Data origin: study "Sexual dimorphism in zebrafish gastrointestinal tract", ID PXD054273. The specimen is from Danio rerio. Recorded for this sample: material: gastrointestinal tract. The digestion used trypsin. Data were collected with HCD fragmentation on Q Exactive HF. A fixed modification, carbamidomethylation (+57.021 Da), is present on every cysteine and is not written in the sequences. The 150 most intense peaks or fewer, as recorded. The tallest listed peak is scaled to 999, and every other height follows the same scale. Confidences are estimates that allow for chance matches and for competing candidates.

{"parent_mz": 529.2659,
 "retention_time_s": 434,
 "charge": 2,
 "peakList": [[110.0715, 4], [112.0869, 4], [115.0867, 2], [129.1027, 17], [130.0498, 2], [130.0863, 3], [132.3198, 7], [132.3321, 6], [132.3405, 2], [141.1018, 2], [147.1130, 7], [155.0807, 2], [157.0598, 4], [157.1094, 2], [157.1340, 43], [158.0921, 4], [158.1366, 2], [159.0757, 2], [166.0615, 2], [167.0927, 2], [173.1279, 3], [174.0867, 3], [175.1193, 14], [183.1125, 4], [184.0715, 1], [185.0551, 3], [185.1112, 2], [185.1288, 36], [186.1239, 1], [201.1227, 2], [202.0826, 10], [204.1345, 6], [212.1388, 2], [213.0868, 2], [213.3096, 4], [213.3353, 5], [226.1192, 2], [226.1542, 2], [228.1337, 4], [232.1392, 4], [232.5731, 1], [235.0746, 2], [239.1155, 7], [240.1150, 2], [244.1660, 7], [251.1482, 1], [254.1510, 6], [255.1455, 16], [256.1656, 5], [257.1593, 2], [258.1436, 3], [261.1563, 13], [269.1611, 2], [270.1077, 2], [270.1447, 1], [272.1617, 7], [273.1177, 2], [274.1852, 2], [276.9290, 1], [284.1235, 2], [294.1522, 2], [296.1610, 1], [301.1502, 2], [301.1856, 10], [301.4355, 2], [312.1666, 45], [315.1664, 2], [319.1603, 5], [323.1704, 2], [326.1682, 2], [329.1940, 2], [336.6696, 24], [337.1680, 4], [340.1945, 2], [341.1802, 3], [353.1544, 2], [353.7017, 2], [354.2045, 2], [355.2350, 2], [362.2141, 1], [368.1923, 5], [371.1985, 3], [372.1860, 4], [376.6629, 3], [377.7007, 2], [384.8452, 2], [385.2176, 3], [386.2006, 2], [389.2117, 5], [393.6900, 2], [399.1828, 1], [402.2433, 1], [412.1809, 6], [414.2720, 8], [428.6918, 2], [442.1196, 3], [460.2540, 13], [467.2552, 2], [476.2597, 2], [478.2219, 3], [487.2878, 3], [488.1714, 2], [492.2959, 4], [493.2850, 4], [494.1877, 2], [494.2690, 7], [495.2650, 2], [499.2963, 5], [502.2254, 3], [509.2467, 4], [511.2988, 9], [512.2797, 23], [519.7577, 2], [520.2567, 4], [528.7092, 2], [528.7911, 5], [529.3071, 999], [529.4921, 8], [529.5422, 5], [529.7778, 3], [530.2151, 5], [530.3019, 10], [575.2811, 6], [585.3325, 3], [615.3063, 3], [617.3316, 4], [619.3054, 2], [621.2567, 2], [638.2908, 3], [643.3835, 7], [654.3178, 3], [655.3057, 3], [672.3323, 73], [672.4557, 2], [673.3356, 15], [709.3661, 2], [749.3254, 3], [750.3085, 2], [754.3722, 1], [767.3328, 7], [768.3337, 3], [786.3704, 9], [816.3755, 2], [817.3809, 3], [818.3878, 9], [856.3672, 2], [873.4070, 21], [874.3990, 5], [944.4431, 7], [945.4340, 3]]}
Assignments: no ion series assigned
Likeliest peptide: none found
Neutral mass: 1056.517 Da